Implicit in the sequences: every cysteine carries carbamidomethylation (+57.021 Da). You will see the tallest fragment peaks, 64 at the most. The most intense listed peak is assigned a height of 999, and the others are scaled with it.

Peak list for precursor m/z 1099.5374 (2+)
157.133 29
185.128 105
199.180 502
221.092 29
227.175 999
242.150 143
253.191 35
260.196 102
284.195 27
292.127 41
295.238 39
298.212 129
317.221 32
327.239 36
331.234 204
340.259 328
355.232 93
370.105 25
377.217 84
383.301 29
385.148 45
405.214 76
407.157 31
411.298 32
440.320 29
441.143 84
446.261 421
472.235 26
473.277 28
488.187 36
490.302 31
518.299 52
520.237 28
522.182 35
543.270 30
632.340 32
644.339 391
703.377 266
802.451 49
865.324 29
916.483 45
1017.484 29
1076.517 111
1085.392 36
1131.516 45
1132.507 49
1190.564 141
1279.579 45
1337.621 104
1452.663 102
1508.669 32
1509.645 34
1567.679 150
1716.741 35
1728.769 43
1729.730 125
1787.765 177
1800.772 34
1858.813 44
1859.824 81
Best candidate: LLLAGYDDFNCNVWDALKA
Estimated probability: 98%
PTMs: only the fixed ones; Precursor mass error: +4.0 ppm; Explained intensity: 65%; Bonds covered: 12 of 18; Organism: Mus musculus
Peak assignments:
y3 331.234
y6 703.377
y7 802.451
y8 916.483
y9 1076.517
y10 1190.564
y11 1337.621
y12 1452.663
y13 1567.679
y15 1787.765
y16 1858.813
b2 227.175
b3 340.259
b4 411.298
a2 199.180
a4 383.301
int LA-CO 157.133
int LA 185.128
int GY 221.092
int LAG 242.150
int AGY 292.127
int LLA 298.212
int LLAG 355.232
int LAGY 405.214
int AGYD 407.157
y16 iso1 1859.824

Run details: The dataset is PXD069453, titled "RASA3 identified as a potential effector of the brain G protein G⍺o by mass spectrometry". The biological source of the sample is Mus musculus. The sample: material: whole brain lysate immunoprecipitate; treatment: anti-Gαo IP, GDP; dose: 100 µM nucleotide; extract: gel plug in-gel tryptic digest. The protease here was trypsin. Instrument of acquisition: Q Exactive Plus.